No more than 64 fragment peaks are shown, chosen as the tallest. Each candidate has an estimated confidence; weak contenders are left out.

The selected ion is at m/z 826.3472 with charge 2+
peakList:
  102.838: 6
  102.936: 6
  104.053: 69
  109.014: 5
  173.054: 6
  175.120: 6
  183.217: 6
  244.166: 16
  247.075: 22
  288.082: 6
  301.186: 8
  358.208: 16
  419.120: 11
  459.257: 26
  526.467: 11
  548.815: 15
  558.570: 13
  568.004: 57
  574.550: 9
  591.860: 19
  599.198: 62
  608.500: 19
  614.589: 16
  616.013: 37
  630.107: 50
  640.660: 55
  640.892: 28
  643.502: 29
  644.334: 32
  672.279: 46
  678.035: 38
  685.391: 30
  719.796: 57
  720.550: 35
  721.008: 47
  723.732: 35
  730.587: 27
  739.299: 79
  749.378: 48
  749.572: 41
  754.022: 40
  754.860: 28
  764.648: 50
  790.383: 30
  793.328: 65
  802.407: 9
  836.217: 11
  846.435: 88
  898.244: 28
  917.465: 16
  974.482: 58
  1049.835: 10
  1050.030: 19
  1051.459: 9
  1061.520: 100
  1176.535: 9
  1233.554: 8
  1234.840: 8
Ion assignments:
244.17,y2 +PK
301.19,y3 +G
358.21,y4 +G
459.26,y5 +T
644.33,y7 +NA
846.44,y9 +TT
917.47,y10 +A
974.48,y11 +G
1061.52,y12 +S
1176.54,y13 +D
1233.55,y14 +G
173.05,b2 +GD
419.12,b4 +MD
288.08,int DGD
104.05,immonium M
Possible peptides:
1. GDMDGDSGATTNATGGPK, confident, 99%
Modifications: none; Matched intensity: 27%; Cleavages seen: 12 of 17; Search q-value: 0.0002; Protein: PAB1-binding protein 1 (PBP1, Q57UZ7); Residues: 528-545; Taxon: Trypanosoma brucei

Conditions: The origin of the sample is Trypanosoma brucei. Conditions of this sample: material: cells; time: bloodstream form. Proteolysis was carried out with trypsin. MS used: Q Exactive. The peak lists were processed by MaxQuant, which moves fragments of known charge to their 1+ m/z.